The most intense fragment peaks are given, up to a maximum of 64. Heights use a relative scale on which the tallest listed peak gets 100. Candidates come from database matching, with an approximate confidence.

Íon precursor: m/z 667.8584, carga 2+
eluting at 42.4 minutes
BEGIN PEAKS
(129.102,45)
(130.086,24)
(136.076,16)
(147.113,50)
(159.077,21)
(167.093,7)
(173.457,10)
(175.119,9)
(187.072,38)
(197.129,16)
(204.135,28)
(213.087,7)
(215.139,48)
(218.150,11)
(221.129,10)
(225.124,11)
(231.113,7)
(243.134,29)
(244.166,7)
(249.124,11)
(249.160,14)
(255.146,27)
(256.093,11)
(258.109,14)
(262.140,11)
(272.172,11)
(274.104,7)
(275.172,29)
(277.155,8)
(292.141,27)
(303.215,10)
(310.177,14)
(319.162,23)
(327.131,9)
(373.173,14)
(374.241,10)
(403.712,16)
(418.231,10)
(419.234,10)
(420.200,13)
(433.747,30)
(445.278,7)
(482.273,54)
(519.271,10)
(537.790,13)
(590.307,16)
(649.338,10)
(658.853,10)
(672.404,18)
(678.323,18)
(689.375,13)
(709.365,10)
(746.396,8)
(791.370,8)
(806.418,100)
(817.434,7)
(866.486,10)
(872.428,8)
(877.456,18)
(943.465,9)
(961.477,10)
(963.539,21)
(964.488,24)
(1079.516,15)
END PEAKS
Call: ELEPH[Carbamidomethyl]QVAVGAK
Confidence: 0.90
Also possible: none
Precursor error: +2.4 ppm; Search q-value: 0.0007; Protein match: FAD dependent oxidoreductase (fixC, D5REM2); Organism: Fusobacterium nucleatum; Residues the ladder does not order: E1-L2
Peak identities:
- y1-18, 129.102
- y1-17, 130.086
- y1, 147.113
- a2, 215.139
- y2, 218.150
- b2-18, 225.124
- b2, 243.134
- y3, 275.172
- y4, 374.241
- internal-PH[Carbamidomethyl]Q, 420.200
- y8^2, 433.747
- y5, 445.278
- y9^2, 482.273
- internal-PH[Carbamidomethyl]QV, 519.271
- y10-18^2, 537.790
- internal-PH[Carbamidomethyl]QVA, 590.307
- parent-18^2, 658.853
- y7, 672.404
- internal-PH[Carbamidomethyl]QVAV, 689.375
- b6, 791.370
- y8, 866.486
- b7-18, 872.428
- b8-18, 943.465
- b8, 961.477
- y9, 963.539

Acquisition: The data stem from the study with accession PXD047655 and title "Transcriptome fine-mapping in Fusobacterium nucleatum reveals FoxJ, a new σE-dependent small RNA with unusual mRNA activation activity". The sample analysed here came from Fusobacterium nucleatum subsp. nucleatum ATCC 23726. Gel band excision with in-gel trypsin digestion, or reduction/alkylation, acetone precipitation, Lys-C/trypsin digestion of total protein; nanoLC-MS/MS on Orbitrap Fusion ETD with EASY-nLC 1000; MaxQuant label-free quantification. Sample conditions: strain: ATCC 23726; material: cells; genome: NZ_CP028109.1. Digestion protease: trypsin. Note that the data were acquired on Orbitrap Fusion with HCD fragmentation.